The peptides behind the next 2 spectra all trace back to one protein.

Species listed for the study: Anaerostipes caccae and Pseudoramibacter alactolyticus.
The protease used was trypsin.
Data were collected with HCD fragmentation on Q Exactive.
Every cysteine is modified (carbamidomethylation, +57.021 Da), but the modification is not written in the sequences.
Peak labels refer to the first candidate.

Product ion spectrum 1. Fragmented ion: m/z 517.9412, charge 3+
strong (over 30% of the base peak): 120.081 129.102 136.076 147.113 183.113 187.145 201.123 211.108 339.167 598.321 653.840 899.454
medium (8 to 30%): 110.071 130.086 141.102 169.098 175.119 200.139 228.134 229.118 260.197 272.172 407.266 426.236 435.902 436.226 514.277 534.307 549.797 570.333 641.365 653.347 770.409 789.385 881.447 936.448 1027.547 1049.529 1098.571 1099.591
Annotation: 120.081: immonium F; 129.102: y1-H2O; 130.086: y1-NH3; 136.076: immonium Y; 141.102: internal PA-CO; 147.113: y1; 169.098: internal PA; 200.139: internal AK; 201.123: a2; 211.108: b2-H2O; 228.134: internal VQ; 229.118: b2; 260.197: y2; 339.167: b3-H2O; 407.266: y3; 426.236: internal PAKE; 514.277: y8++; 549.797: y9++; 570.333: y4; 598.321: y10++; 641.365: y5; 653.347: y11-H2O++; 653.840: y11-NH3++; 770.409: y6; 881.447: y7-H2O; 899.454: y7; 1027.547: y8
Top hit: EVQPAKEEAYFLK 0.99

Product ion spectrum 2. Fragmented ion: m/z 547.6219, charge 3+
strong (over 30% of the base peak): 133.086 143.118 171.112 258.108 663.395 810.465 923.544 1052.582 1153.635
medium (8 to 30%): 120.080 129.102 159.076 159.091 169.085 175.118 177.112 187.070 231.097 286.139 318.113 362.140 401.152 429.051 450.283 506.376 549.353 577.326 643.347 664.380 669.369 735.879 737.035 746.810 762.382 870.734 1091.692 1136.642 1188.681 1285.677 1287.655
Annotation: 120.080: immonium F; 143.118: a2; 159.076: internal AD-CO; 171.112: b2; 175.118: y1; 187.070: internal AD; 231.097: internal TE; 258.108: internal ADA; 286.139: b3; 318.113: internal DAM; 362.140: internal MTE; 450.283: y3; 549.353: y4; 577.326: y9++; 663.395: y5; 735.879: y12++; 762.382: y13-H2O++; 810.465: y6; 923.544: y7; 1052.582: y8; 1153.635: y9
Top hit: VADAMTEIFNVFKR 0.99

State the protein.
Methionine--tRNA ligase (metG, B0MFJ8, Anaerostipes caccae).

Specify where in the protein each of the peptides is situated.
EVQPAKEEAYFLK (151-163), VADAMTEIFNVFKR (408-421).

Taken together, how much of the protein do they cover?
The peptides include 27 of the 648 residues of the protein (4%).